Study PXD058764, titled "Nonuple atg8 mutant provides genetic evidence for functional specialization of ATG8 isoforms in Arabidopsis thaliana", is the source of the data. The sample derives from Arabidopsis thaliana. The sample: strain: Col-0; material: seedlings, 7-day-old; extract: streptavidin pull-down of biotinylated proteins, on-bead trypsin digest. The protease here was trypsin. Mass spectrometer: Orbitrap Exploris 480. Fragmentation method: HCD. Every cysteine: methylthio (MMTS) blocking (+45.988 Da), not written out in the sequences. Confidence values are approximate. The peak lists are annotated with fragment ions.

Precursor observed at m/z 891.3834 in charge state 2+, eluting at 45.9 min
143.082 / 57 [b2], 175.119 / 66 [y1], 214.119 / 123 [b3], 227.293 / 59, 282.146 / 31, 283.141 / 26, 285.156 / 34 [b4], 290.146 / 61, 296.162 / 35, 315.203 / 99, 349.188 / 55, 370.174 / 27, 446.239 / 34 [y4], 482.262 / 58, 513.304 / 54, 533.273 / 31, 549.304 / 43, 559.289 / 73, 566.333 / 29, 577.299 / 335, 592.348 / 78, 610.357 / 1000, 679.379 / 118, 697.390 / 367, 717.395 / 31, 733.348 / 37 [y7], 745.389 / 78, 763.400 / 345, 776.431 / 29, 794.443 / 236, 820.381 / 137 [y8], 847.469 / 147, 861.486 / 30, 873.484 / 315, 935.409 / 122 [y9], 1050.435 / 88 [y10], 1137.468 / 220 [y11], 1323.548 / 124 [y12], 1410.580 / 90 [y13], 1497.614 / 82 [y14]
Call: AAAASSWSDN[+0.9840]SGTESSPR
ID confidence: firm
Close rivals: none
PTMs: deamidation on N10; Molecular formula: C71H108N22O32; Calculated mass: 1780.7500 Da; Error: +1.3 ppm; Matched intensity: 24%; Backbone bonds with an ion: 12 of 17; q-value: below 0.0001